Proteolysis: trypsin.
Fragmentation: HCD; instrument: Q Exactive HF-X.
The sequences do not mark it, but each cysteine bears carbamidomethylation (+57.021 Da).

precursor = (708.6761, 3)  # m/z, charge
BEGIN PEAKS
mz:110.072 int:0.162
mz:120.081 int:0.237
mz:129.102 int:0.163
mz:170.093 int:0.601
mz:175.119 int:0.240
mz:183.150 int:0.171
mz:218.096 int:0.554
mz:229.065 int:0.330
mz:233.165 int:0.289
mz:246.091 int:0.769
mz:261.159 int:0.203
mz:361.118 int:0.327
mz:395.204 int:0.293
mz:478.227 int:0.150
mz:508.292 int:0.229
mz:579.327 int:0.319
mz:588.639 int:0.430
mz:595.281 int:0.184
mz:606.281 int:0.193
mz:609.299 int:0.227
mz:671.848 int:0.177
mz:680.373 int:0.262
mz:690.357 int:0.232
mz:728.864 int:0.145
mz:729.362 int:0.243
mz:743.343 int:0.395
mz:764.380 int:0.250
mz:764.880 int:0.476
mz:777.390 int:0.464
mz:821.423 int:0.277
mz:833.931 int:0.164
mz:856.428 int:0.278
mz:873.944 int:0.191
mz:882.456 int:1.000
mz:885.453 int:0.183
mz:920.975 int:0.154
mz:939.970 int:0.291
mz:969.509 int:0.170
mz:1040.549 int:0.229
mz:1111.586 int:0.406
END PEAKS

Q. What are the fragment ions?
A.
  110.072 immonium H
  175.119 y1
  218.096 a2
  229.065 b2-NH3
  246.091 b2
  361.118 b3
  478.227 y4
  588.639 y16+++
  606.281 y5
  743.343 y6
  777.390 y14++
  833.931 y15++
  856.428 y7
  873.944 y16-NH3++
  882.456 y16++
  939.970 y17++
  969.509 y8
  1040.549 y9
  1111.586 y10

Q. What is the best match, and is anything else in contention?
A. NMDPLNDNVAALLHQSTDR (almost certain)